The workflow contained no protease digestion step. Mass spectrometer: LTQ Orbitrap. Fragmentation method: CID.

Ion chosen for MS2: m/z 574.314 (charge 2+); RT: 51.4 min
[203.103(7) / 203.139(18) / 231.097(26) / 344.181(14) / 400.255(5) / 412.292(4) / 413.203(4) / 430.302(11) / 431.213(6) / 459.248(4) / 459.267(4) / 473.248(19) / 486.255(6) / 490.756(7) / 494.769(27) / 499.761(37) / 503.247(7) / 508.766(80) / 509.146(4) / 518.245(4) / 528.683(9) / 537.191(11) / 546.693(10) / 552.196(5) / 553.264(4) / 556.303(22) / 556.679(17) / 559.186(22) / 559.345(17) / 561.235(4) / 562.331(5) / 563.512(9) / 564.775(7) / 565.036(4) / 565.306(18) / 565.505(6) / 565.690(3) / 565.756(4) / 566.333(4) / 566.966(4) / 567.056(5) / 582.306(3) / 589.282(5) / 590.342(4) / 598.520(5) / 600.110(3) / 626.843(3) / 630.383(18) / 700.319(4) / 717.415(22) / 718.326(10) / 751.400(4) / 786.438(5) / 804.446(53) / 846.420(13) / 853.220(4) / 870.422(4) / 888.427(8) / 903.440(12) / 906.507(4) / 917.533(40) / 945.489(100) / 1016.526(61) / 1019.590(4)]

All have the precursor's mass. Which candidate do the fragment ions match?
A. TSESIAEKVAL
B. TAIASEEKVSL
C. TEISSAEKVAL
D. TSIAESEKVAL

C, TEISSAEKVAL. A count of matched b and y ions gives 12 for A, 2 for B, 19 for C and 10 for D.

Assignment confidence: 99%
Fragment assignments: 945.49: b9; 508.77: b10²⁺; 1016.53: b10; 804.45: y8; 917.53: y9; 499.76: b10-H2O²⁺; 231.10: b2; 717.42: y7; 473.25: b9²⁺; 630.38: y6; 565.31: precursor-H2O²⁺; 203.14: y2; 559.35: y5; 344.18: b3; 846.42: b8; 430.30: y4; 718.33: b7; 203.10: a2; 431.21: b4; 589.28: b6; 786.44: y8-H2O; 413.20: b4-H2O; 412.29: y4-H2O; 700.32: b7-H2O; 518.25: b5; 459.27: y9²⁺